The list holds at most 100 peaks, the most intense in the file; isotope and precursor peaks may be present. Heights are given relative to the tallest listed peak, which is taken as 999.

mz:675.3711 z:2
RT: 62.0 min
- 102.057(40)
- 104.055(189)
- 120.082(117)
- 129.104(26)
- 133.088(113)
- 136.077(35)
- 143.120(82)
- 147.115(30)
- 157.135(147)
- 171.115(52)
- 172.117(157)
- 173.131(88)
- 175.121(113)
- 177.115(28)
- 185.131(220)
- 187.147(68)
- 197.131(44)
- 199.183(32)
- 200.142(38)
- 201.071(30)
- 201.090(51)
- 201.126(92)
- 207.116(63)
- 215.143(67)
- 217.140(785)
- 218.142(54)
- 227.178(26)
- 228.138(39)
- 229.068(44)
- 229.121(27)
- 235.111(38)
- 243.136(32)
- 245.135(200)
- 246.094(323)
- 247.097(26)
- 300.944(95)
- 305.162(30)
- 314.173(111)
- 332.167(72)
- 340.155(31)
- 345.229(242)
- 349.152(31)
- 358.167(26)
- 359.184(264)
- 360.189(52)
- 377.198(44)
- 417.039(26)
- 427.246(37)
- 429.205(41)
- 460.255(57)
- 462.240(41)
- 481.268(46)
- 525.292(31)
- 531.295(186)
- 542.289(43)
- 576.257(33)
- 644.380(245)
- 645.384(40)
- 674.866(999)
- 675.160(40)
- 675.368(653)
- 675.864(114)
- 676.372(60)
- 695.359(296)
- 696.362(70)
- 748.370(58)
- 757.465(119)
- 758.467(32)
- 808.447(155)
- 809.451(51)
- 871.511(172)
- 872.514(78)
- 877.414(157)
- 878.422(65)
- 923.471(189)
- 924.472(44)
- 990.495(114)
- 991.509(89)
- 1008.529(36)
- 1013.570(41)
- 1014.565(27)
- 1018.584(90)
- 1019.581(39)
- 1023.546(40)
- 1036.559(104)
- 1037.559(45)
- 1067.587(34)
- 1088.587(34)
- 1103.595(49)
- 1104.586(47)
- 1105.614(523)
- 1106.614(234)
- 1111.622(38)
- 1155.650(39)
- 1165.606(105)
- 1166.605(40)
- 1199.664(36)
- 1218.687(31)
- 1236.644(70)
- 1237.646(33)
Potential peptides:
1. IAELDLPFFER (very strong, 99%)
Mass error: +18.5 ppm
Explained intensity: 28%
Cleavages seen: 7 of 10
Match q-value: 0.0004
Organism: Carnobacterium maltaromaticum
Assigned peaks: 675.37 is parent++, 695.36 is y5, 185.13 is b2, 923.47 is y7, 808.45 is y6, 157.14 is a2, 120.08 is F immonium, 675.86 is parent++ isotope, 175.12 is y1, 314.17 is b3, 1165.61 is y9, 1036.56 is y8, 1236.64 is y10, 696.36 is y5 isotope, 676.37 is parent++ 2nd isotope, 809.45 is y6 isotope, 1037.56 is y8 isotope, 924.47 is y7 isotope, 542.29 is b5, 462.24 is y7++, 429.21 is internal AELD, 1166.61 is y9 isotope, 102.06 is E immonium, 1237.65 is y10 isotope, 340.16 is internal ELD-H2O, 358.17 is internal ELD

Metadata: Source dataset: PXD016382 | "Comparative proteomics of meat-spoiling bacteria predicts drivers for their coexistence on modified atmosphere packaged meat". Experimental condition: material: bacterial cells; medium: meat simulation medium; time: exponential growth phase. Digestion enzyme: trypsin. How were the spectra acquired? On Q Exactive HF-X, using HCD.